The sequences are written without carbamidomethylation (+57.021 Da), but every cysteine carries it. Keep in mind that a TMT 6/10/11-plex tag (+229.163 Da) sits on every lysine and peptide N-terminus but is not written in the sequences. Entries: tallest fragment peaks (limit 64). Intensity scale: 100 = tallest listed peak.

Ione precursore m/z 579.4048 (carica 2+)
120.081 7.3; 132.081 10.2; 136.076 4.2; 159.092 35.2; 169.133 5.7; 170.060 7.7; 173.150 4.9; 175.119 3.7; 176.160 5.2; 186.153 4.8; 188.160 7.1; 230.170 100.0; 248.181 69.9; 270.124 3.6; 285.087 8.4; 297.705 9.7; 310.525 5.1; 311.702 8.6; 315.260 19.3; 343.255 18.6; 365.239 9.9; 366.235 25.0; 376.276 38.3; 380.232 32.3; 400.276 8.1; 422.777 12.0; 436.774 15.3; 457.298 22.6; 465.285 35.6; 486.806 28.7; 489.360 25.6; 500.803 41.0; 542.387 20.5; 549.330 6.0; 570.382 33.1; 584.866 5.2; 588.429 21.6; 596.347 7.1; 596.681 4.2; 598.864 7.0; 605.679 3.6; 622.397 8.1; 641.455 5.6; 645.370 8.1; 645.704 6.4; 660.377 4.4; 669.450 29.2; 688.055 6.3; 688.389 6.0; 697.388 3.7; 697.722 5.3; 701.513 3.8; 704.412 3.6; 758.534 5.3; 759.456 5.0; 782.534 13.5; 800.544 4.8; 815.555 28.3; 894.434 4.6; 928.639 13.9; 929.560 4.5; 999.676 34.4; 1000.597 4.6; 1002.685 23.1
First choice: LGGIVLK (confidence 0.99)
Modifications: only the fixed ones | Calculated monoisotopic mass: 1156.7949 Da | Error: +0.1 ppm | From protein: Sacsin (Sacs, D4A1D3) | Protein positions: 857-863
What each peak is:
230.170  intact tag
376.276  y1
570.382  b4
669.450  b5
815.555  y6
489.360  y2
457.298  b3
588.429  y3
542.387  a4
315.260  a1
343.255  b1
782.534  b6
400.276  b2
641.455  a5
758.534  y5
701.513  y4

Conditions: The sample derives from Rattus norvegicus. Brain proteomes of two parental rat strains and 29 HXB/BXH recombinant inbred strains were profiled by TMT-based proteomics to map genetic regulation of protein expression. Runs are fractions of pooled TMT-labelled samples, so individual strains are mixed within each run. Experimental condition: material: whole brain. Proteolytic enzyme: trypsin. The fragmentation method was HCD, and the measurements were made on Orbitrap Fusion.